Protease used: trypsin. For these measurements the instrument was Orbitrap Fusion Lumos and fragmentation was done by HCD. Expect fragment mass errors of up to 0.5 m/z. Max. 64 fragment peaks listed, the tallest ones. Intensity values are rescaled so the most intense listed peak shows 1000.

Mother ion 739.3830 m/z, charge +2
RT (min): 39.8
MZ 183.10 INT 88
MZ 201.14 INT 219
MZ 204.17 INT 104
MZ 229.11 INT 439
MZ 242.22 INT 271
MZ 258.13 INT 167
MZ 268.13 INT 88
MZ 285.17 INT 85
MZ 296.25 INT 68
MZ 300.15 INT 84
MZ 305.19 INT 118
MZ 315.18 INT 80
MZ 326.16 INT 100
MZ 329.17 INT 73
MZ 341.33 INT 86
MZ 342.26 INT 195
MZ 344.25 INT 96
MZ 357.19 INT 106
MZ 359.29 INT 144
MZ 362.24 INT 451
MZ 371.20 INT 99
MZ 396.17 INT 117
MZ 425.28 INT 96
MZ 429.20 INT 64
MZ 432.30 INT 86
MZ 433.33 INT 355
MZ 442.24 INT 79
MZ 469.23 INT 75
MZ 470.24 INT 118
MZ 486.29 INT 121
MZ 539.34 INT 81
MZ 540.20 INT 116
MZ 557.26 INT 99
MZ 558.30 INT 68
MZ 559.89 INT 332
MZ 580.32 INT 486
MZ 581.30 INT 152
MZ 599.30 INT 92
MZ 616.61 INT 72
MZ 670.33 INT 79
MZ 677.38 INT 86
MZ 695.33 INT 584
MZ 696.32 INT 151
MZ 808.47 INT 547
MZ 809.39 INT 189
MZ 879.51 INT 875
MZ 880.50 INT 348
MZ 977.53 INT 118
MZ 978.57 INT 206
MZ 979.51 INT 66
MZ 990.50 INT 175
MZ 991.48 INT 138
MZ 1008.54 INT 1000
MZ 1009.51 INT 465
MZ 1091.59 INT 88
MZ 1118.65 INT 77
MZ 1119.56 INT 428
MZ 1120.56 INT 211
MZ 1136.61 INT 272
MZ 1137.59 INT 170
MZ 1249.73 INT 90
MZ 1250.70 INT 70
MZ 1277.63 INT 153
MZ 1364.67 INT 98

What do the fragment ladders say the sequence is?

With a charge of 2+, the precursor at m/z 739.3830 amounts to 1476.751 Da as a neutral molecule.

y-ion series, C-terminus onward, starting at 19.018 (water plus a proton):
y2 204.17: +185.15 = possibly A + N, or G + K/Q (order not shown)
y3 305.19: +101.02 = T
y4 362.24: +57.05 = G
y5 433.33: +71.09 = A
y6 580.32: +146.99 = F
y7 695.33: +115.01 = D
y8 808.47: +113.14 = L/I
y9 879.51: +71.04 = A
y10 1008.54: +129.03 = E
y11 1136.61: +128.07 = K/Q
y12 1249.73: +113.12 = L/I
y13 1364.67: +114.94 = D
From the final y ion to the full peptide (MH+): 113.09 = L/I

Beginning at a proton (1.007), read the b ions from the N-terminus:
b2 229.11: +228.10 = possibly D + L/I, or E + V, or M + P, or N + N (order not shown)
b3 342.26: +113.15 = L/I
b4 470.24: +127.98 = K/Q
b5 599.30: +129.06 = E
b6 670.33: +71.03 = A

Reading, N- to C-terminus: LDL(K/Q)EALDFAGT(185.15 Da) (unresolved stretches are given as masses). Leu and Ile weigh the same, so both are written L.

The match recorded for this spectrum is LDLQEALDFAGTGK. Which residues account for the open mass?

- GK: calculated 185.116, observed 185.15
The whole peptide comes to 1476.746 Da, against 1476.751 measured.

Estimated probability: 99%
Ions assigned: 204.17 -> y2 +GK | 305.19 -> y3 +T | 362.24 -> y4 +G | 433.33 -> y5 +A | 580.32 -> y6 +F | 695.33 -> y7 +D | 808.47 -> y8 +L | 879.51 -> y9 +A | 1008.54 -> y10 +E | 1136.61 -> y11 +Q | 1249.73 -> y12 +L | 1364.67 -> y13 +D | 229.11 -> b2 +LD | 342.26 -> b3 +L | 470.24 -> b4 +Q | 599.30 -> b5 +E | 670.33 -> b6 +A | 344.25 -> y4-H2O | 677.38 -> y7-H2O | 990.50 -> y10-H2O | 1118.65 -> y11-H2O | 1119.56 -> y11-NH3 | 559.89 -> y11-H2O++ | 201.14 -> a2 | 442.24 -> a4 | 696.32 -> y7 isotope | 809.39 -> y8 isotope | 880.50 -> y9 isotope | 1009.51 -> y10 isotope | 1120.56 -> y11-NH3 isotope | 1137.59 -> y11 isotope | 1250.70 -> y12 isotope